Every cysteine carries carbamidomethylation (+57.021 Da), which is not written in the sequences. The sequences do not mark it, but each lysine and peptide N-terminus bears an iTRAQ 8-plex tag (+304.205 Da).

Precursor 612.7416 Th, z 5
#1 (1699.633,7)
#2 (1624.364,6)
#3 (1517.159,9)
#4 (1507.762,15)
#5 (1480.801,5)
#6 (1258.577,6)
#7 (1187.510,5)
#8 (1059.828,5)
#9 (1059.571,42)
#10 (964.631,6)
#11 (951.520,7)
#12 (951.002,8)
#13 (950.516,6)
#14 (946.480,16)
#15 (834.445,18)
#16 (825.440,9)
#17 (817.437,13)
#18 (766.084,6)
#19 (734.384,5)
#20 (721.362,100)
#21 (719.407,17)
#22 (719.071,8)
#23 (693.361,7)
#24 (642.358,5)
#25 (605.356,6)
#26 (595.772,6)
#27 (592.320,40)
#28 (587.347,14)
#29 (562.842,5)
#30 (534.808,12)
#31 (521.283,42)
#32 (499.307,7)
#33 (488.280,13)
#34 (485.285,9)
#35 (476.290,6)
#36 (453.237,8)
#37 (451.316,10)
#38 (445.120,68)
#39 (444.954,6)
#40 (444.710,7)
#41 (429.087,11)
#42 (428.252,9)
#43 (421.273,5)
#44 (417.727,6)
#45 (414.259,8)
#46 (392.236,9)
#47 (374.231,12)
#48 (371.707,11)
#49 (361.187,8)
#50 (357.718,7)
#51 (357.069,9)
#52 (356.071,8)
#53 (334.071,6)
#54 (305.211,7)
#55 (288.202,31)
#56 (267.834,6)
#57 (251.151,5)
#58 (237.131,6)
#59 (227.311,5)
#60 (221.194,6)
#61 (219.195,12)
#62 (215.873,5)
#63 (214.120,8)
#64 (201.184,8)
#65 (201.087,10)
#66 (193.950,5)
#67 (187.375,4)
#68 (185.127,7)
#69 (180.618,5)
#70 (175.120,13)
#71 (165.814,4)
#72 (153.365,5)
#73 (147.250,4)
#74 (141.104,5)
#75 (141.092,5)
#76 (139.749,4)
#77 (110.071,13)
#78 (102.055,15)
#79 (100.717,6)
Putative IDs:
1. SEAELAAALGDKHVLETEVAELR	99%
PTMs: only the fixed ones | Molecular formula: C119[13C]14H223N35[15N]2O44 | Calculated monoisotopic mass: 3058.6760 Da | Explained intensity: 53% | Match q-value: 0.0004 | Protein match: Lamin B2 (Lmnb2, D3ZLC1) | Measured neutral mass: 3058.672 Da
What each peak is: 721.362 b4 | 1059.571 y9 | 521.283 b2 | 592.320 b3 | 288.202 y2 | 834.445 b5 | 719.407 y17+++ 13C | 946.480 y8 | 102.055 Imm-E | 587.347 y5 | 488.280 y4 | 110.071 Imm-H | 175.120 y1 | 817.437 y7 | 201.087 int EA | 392.236 b1 | 951.002 y14++ 13C | 214.120 int AAA | 719.071 y17+++ | 693.361 a4 | 185.127 int LA | 951.520 b13++ | 305.211 cleaved tag | 605.356 int GDK | 950.516 y14++ | 237.131 int HV

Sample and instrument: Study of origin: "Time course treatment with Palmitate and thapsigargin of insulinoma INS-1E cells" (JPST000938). Sample: Rattus rattus. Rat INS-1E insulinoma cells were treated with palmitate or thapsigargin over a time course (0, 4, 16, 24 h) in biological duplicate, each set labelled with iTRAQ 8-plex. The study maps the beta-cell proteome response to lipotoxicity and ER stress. Sample details: material: INS-1E insulinoma cells; strain: INS-1E. Peptides were generated by digestion with trypsin. Note that the data were acquired on LTQ Orbitrap Velos with HCD fragmentation.